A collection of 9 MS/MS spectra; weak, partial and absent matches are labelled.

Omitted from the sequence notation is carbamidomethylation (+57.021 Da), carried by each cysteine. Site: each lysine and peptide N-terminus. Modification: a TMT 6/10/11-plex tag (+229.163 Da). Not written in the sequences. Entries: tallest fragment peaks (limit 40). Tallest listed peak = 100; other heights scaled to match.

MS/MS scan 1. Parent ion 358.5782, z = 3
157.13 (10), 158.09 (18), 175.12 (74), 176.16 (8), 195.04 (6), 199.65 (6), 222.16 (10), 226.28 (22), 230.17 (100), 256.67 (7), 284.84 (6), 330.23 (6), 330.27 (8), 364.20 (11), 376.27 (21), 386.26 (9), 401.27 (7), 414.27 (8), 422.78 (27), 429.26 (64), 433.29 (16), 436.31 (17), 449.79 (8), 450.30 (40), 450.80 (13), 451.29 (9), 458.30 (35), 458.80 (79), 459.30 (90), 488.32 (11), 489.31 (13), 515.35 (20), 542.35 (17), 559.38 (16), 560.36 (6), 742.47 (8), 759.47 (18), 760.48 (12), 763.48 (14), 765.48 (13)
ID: no confident match

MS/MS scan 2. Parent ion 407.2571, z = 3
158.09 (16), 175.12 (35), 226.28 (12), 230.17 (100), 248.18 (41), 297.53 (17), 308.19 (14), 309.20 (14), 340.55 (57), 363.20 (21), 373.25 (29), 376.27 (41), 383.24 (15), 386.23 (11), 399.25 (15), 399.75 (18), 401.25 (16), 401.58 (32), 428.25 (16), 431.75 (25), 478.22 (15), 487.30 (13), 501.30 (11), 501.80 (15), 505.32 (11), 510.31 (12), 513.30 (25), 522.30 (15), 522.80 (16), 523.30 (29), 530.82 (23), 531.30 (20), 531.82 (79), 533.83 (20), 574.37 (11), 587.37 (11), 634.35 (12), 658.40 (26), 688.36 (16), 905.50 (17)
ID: no peptide assigned

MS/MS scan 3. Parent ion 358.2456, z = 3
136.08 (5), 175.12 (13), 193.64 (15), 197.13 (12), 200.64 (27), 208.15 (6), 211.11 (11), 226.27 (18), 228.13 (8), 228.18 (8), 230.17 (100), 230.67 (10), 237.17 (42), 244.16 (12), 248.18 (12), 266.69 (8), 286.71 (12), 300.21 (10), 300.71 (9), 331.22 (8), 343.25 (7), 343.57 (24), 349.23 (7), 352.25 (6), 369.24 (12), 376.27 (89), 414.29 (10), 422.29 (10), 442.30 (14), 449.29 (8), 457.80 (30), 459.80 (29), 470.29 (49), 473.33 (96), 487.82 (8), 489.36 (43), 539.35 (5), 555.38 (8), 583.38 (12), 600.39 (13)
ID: not identified

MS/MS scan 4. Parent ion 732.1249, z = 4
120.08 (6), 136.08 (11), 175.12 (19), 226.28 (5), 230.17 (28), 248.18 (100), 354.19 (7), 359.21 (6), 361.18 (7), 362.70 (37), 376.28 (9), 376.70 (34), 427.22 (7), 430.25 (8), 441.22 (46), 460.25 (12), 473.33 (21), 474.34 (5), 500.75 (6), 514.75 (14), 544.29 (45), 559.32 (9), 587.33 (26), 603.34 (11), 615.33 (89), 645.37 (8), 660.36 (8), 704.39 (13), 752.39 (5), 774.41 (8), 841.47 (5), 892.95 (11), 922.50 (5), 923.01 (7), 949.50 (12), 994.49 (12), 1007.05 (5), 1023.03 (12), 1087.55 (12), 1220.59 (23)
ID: no reliable match

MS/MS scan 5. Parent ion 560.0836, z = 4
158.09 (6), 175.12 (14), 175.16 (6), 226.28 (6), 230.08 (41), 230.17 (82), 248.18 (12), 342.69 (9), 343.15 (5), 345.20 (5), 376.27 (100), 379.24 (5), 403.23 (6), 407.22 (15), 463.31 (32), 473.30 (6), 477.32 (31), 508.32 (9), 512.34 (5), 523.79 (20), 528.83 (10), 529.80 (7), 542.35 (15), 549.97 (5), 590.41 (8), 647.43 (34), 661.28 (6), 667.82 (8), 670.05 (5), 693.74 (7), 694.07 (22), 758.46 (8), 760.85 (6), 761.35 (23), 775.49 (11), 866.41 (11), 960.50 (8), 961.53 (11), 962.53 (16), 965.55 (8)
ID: no peptide assigned

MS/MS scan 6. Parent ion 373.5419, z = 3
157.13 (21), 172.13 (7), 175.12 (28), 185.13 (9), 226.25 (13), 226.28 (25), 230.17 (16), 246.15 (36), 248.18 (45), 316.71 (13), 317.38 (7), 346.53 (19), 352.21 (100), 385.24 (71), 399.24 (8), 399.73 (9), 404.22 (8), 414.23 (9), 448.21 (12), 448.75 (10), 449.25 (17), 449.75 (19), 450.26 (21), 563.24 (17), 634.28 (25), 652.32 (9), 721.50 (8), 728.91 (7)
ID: no reliable match

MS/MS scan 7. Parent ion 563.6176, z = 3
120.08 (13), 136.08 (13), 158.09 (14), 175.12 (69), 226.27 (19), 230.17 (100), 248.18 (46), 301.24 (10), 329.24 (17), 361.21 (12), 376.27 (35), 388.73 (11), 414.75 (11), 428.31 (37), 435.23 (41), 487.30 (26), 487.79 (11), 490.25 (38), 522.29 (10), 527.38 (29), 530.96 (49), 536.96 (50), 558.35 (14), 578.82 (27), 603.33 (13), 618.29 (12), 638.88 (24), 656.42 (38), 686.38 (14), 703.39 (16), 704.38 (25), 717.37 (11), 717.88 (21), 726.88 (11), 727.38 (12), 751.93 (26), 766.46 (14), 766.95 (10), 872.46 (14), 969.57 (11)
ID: no peptide assigned

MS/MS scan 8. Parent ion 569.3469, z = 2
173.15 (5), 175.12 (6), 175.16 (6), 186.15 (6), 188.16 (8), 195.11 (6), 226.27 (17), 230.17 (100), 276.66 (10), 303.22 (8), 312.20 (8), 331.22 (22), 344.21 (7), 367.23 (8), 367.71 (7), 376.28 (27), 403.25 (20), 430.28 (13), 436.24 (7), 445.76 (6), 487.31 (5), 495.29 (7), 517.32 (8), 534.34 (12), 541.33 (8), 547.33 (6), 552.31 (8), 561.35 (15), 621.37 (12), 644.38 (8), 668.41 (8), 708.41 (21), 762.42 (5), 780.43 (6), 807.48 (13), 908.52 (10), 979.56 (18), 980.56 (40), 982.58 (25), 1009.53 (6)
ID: TVSSGTK (moderate)
Interpreted peaks: cleaved tag = 230.17 | a1 = 303.22 | b1 = 331.22 | y1 = 376.28 | b2 = 430.28 | b3 = 517.32 | y3 = 534.34 | y4 = 621.37 | y5 = 708.41 | b6 = 762.42 | y6 = 807.48

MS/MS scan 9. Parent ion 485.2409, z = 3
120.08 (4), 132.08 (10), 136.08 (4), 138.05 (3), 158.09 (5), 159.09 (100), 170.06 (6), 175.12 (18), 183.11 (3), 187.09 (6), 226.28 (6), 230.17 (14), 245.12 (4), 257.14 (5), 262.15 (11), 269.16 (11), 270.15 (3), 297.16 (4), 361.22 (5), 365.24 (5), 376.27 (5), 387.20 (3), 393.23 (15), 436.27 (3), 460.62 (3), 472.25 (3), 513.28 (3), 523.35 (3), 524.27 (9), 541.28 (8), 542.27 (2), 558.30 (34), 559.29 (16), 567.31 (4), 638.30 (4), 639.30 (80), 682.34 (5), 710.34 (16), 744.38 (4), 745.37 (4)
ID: unknown

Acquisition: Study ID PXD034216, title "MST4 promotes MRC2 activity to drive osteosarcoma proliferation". The sample was obtained from Homo sapiens. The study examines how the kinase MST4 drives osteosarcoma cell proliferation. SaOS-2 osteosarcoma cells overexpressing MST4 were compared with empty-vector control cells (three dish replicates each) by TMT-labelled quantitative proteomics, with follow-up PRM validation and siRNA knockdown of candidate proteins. Protease: trypsin. Note that the data were acquired on Orbitrap Fusion with HCD fragmentation.